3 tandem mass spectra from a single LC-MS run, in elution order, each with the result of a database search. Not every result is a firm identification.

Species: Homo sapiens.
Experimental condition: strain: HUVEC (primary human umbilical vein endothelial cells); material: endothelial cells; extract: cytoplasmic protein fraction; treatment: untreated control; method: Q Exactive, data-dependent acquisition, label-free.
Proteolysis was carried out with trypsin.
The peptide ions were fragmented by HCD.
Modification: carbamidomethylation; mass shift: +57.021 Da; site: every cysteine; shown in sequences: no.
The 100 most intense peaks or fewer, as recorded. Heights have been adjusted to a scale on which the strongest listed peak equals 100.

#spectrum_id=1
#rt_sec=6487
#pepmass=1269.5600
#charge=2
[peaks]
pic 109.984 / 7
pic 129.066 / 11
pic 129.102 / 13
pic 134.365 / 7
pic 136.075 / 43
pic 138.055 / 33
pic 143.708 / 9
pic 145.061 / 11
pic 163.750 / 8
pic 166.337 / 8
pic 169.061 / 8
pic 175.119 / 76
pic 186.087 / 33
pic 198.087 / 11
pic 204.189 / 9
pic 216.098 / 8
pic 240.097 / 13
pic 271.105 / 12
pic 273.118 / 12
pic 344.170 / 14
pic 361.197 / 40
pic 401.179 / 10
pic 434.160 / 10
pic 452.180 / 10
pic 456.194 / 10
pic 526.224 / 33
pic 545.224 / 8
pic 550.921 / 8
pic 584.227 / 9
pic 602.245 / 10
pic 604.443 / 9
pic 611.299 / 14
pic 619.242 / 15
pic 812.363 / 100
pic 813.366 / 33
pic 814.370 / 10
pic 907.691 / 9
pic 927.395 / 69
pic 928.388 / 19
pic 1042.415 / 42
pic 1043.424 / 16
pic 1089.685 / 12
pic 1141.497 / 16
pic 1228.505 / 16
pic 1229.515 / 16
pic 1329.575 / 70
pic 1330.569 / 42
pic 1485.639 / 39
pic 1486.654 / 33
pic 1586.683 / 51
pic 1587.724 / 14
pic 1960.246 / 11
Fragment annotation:
m/z 175.119: y1 +R
m/z 361.197: y2 +W
m/z 611.299: y4 +SY
m/z 812.363: y6 +SN
m/z 927.395: y7 +D
m/z 1042.415: y8 +D
m/z 1141.497: y9 +V
m/z 1228.505: y10 +S
m/z 1329.575: y11 +T
m/z 1485.639: y13 +GV
m/z 1586.683: y14 +T
m/z 452.180: b5
m/z 344.170: y2-NH3
m/z 434.160: b5-H2O
m/z 619.242: b7-H2O
m/z 145.061: int. GS
m/z 186.087: int. GQ
m/z 198.087: int. QS-H2O
m/z 216.098: int. QS
m/z 273.118: int. SGQ
m/z 401.179: int. SGQQ
m/z 136.075: imm Y
m/z 813.366: y6 isotope
m/z 814.370: y6 2nd isotope
m/z 1043.424: y8 isotope
m/z 1229.515: y10 isotope
m/z 1330.569: y11 isotope
m/z 1486.654: y13 isotope
Peptide candidates:
1) YGSGSGQQSVTGVTSVDDSNSYWR as its M+1 isotope - more likely than not, 75%
2) YGSGSGQQ(+0.98)SVTGVTSVDDSNSYWR - less likely, 10%

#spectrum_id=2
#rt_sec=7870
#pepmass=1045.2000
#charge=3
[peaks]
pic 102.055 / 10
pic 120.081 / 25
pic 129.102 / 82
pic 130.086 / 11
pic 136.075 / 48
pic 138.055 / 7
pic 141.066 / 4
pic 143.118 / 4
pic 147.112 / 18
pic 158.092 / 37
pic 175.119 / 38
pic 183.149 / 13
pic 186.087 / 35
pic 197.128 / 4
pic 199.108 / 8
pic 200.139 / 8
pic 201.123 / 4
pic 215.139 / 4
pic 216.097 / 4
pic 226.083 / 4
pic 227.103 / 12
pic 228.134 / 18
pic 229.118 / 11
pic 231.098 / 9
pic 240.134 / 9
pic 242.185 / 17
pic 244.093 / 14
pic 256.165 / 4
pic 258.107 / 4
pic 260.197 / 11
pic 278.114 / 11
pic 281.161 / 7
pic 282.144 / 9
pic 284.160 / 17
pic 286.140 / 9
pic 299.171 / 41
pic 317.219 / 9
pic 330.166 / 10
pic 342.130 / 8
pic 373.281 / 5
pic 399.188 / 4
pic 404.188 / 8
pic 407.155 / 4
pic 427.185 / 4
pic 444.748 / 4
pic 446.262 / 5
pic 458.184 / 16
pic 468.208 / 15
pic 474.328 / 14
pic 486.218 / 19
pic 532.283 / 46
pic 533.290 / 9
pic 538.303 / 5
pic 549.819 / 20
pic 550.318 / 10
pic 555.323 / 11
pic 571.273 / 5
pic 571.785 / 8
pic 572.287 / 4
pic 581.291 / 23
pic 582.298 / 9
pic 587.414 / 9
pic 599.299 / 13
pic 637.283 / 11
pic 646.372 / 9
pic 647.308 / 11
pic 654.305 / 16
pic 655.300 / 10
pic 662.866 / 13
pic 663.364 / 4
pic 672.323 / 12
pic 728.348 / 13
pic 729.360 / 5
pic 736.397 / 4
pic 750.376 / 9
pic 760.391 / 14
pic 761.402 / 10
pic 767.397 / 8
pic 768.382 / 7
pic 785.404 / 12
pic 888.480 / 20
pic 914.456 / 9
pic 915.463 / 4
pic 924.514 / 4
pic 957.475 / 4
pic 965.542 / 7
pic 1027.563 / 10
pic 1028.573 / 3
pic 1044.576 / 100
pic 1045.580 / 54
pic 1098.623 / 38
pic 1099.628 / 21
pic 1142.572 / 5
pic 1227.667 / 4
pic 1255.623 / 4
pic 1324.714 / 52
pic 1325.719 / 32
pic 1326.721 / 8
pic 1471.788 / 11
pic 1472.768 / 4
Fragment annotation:
m/z 175.119: y1 +R
m/z 404.188: y3 +ND
m/z 532.283: y4 +K
m/z 647.308: y5 +D
m/z 760.391: y6 +L
m/z 888.480: y7 +K
m/z 444.748: y7++
m/z 1098.623: y9 +PI
m/z 549.819: y9++
m/z 1227.667: y10 +E
m/z 1324.714: y11 +P
m/z 662.866: y11++
m/z 1471.788: y12 +F
m/z 736.397: y12++
m/z 186.087: b2 +NA
m/z 299.171: b3 +L
m/z 555.323: b5 +KQ
m/z 914.456: b8 +ETE
m/z 1142.572: b10 +VE
m/z 571.785: b10++
m/z 281.161: b3-H2O
m/z 282.144: b3-NH3
m/z 538.303: b5-NH3
m/z 767.397: b7-H2O
m/z 768.382: b7-NH3
m/z 158.092: a2
m/z 199.108: int. PE-CO
m/z 201.123: int. EV-CO
m/z 216.097: int. NE-CO
m/z 226.083: int. NE-H2O
m/z 227.103: int. PE
m/z 229.118: int. EV
m/z 231.098: int. ET
m/z 242.185: int. LK
m/z 244.093: int. NE
m/z 258.107: int. QE
m/z 278.114: int. YN
m/z 330.166: int. TEV
m/z 407.155: int. YNE
m/z 102.055: imm E
m/z 120.081: imm F
m/z 136.075: imm Y
m/z 533.290: y4 isotope
m/z 550.318: y9++ isotope
m/z 572.287: b10++ isotope
m/z 663.364: y11++ isotope
m/z 915.463: b8 isotope
m/z 1099.628: y9 isotope
m/z 1325.719: y11 isotope
m/z 1326.721: y11 2nd isotope
Peptide candidates:
1) NALKQETEVELYNEFPEPIKLDKNDR as its M+1 isotope - highly likely, 85%

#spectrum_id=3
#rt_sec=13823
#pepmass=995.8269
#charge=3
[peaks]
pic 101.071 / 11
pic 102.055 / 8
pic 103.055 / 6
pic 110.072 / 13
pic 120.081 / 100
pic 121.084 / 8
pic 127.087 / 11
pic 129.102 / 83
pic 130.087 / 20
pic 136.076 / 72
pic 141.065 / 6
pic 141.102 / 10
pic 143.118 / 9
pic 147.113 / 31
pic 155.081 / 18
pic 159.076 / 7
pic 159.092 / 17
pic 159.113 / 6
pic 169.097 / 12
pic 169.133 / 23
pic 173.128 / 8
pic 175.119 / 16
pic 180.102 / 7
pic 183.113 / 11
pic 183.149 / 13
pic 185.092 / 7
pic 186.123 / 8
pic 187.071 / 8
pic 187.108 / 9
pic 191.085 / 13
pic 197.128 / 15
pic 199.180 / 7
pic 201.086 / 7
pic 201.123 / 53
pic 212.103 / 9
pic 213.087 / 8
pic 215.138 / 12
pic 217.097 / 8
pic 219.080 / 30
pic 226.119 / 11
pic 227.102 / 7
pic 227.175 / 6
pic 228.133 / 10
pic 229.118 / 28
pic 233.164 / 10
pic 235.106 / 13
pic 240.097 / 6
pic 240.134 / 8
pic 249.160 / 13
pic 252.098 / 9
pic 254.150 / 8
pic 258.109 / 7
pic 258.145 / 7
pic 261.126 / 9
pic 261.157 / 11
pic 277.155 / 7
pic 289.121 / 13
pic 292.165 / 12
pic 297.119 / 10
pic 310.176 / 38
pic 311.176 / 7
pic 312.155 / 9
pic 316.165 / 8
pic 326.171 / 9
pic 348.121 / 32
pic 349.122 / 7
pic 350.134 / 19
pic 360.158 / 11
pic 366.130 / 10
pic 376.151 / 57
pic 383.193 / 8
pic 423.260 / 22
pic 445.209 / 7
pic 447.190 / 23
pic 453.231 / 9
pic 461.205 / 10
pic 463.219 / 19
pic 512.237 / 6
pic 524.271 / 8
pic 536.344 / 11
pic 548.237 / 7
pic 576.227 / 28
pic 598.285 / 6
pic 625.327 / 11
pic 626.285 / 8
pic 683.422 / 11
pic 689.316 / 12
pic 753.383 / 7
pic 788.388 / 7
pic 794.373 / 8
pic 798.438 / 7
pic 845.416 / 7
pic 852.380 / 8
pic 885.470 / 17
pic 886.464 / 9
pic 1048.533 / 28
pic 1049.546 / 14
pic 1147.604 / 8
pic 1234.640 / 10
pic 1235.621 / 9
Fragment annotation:
m/z 147.113: y1 +K
m/z 310.176: y2 +Y
m/z 423.260: y3 +L
m/z 536.344: y4 +L
m/z 798.438: y6 +DF
m/z 885.470: y7 +S
m/z 1048.533: y8 +Y
m/z 1147.604: y9 +V
m/z 1234.640: y10 +S
m/z 229.118: b2 +DI
m/z 376.151: b3 +M(+15.99)
m/z 447.190: b4 +A
m/z 576.227: b5 +E
m/z 689.316: b6 +I
m/z 852.380: b7 +Y
m/z 129.102: y1-H2O
m/z 130.087: y1-NH3
m/z 292.165: y2-H2O
m/z 312.155: b3-CH4SO
m/z 383.193: b4-CH4SO
m/z 512.237: b5-CH4SO
m/z 794.373: b15-NH3++
m/z 201.123: a2
m/z 548.237: a5
m/z 127.087: int. GP-CO
m/z 155.081: int. GP
m/z 159.076: int. EG-CO
m/z 159.113: int. SV-CO
m/z 169.097: int. SV-H2O
m/z 169.133: int. PV-CO
m/z 187.071: int. EG
m/z 187.108: int. SV
m/z 191.085: int. M(+15.99)A-CO
m/z 197.128: int. PV
m/z 199.180: int. LL-CO
m/z 201.086: int. AE
m/z 217.097: int. FS-H2O
m/z 219.080: int. M(+15.99)A
m/z 227.175: int. LL
m/z 233.164: int. FL-CO
m/z 235.106: int. FS
m/z 240.097: int. EGA-H2O
m/z 249.160: int. IY-CO
m/z 254.150: int. GPV
m/z 258.109: int. EGA
m/z 261.126: int. IM(+15.99)
m/z 261.157: int. FL
m/z 277.155: int. IY
m/z 326.171: int. PVE
m/z 348.121: int. M(+15.99)AE
m/z 350.134: int. SDF
m/z 366.130: int. YSD
m/z 461.205: int. IM(+15.99)AE
m/z 463.219: int. SDFL
m/z 102.055: imm E
m/z 120.081: imm F
m/z 136.076: imm Y
m/z 121.084: imm F isotope
m/z 311.176: y2 isotope
m/z 349.122: int. M(+15.99)AE isotope
m/z 1049.546: y8 isotope
Peptide candidates:
1) DIM(+15.99)AEIYKNGPVEGAFSVYSDFLLYK - almost certain, 99%